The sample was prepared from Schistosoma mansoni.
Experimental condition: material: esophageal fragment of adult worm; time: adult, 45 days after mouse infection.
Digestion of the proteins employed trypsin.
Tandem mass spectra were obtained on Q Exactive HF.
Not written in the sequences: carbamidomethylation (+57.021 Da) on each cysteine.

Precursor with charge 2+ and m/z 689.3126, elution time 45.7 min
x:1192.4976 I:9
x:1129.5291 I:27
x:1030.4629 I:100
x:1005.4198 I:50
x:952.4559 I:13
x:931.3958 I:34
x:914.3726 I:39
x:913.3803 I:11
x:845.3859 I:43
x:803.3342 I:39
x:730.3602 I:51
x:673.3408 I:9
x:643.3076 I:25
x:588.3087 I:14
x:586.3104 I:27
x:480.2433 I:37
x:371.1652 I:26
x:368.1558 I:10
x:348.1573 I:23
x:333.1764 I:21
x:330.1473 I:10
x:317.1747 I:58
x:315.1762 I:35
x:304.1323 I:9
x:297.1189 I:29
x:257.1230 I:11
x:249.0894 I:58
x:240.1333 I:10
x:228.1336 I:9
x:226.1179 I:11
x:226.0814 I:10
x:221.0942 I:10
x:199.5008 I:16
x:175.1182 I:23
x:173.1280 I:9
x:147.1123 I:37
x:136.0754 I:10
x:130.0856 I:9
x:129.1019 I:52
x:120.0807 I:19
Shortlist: {"M[+15.9949]TVVQCYFGEK": "very high, 99%"}
PTMs: oxidation on M1; Intensity explained: 55%; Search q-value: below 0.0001; Protein: Calcium-transporting ATPase (A0A5K4FAG2); Protein positions: 507-517; Species: Schistosoma mansoni; Precursor neutral mass: 1376.611 Da; Order not shown by the fragments: M1-T2, G9-E10
Interpreted peaks: 147.1123 y1+ +K, 333.1764 y3+ +GE, 480.2433 y4+ +F, 643.3076 y5+ +Y, 803.3342 y6+ +C, 931.3958 y7+ +Q, 1030.4629 y8+ +V, 1129.5291 y9+ +V, 249.0894 b2+ +M[+15.9949]T, 348.1573 b3+ +V, 129.1019 y1-H2O+, 130.0856 y1-NH3+, 913.3803 y7-H2O+, 914.3726 y7-NH3+, 330.1473 b3-H2O+, 221.0942 a2+, 228.1336 internal-VQ, 120.0807 immonium F, 136.0754 immonium Y